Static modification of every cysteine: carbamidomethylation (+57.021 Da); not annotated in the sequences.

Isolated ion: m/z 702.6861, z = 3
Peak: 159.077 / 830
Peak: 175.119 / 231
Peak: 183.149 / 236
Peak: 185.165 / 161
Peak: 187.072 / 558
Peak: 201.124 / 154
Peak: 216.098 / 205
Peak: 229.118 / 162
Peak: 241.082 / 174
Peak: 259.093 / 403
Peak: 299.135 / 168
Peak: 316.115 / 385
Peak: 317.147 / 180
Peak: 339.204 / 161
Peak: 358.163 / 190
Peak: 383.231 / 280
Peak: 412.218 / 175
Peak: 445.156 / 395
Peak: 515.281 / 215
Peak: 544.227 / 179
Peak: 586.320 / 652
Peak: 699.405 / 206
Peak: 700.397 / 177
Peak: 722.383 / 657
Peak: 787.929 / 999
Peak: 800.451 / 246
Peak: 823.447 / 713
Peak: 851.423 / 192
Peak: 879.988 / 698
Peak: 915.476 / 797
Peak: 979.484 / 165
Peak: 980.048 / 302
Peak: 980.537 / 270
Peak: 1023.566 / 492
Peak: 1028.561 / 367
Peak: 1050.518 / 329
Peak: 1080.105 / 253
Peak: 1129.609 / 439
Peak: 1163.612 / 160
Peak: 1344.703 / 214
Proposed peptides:
  DASVAEAWLIAQEPYLSSR 90%
PTMs: none | Molecular formula: C94H144N24O31 | Monoisotopic mass: 2105.0429 Da | Intensity explained: 23% | Bond coverage: 7 of 18 | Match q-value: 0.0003
Matched peaks:
a2: 159.077
y1: 175.119
b2: 187.072
y6: 722.383
y7: 851.423
y8: 979.484
y9: 1050.518
y10: 1163.612

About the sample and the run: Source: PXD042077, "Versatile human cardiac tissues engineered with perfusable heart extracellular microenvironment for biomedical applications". The biological source of the sample is Sus scrofa domesticus. Sample conditions: material: decellularized heart extracellular matrix hydrogel. The protein sample was treated with trypsin for digestion. Instrument: Q Exactive HF; fragmentation: HCD.